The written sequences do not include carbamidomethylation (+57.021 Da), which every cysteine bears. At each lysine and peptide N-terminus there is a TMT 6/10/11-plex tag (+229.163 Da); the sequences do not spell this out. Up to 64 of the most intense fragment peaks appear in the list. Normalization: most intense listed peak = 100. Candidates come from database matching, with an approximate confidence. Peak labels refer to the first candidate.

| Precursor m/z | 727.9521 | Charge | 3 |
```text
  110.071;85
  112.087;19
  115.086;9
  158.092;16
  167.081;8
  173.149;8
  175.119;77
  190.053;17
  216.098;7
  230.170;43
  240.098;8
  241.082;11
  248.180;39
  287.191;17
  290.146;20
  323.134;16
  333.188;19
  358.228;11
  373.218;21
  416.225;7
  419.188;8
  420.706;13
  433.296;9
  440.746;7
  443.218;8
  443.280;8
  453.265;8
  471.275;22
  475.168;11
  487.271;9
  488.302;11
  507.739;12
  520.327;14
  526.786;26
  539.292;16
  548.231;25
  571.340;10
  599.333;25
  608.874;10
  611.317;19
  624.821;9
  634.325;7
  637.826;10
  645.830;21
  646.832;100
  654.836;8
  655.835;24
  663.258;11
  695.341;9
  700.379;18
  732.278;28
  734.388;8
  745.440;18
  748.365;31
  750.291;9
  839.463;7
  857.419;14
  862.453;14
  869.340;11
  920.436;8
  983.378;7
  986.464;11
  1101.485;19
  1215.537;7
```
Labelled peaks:
110.071: imm(H)
112.087: imm(R-NH3)
158.092: y1-NH3
175.119: y1
230.170: whole tag
287.191: b1
290.146: y2
419.188: y3
443.280: a3
453.265: b3-H2O
471.275: b3
548.231: y4
571.340: a4
599.333: b4
663.258: y5
732.278: y6-H3PO4
857.419: b6
869.340: y7-H3PO4
983.378: y8-H3PO4
986.464: b7
1101.485: b8
1215.537: b9
Peptide matches:
- GPSQEEEDNHS[Phospho]DEEDR - very high, 99%
Formula: C79[13C]4H126N24[15N]O42P; Calculated mass: 2180.8334 Da; Bond coverage: 12 of 15; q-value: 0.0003; Measured neutral mass: 2180.834 Da

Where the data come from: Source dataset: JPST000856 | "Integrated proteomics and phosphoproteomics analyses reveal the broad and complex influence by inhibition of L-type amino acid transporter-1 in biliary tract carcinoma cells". The sample under study is from Homo sapiens. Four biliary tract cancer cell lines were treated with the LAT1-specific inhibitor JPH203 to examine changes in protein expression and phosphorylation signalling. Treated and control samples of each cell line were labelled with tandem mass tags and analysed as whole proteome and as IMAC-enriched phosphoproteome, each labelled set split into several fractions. Sample conditions: strain: KKU-055; material: biliary tract cancer cells; extract: IMAC phosphopeptide enrichment. Peptides were generated by digestion with trypsin. Source instrument: Q Exactive.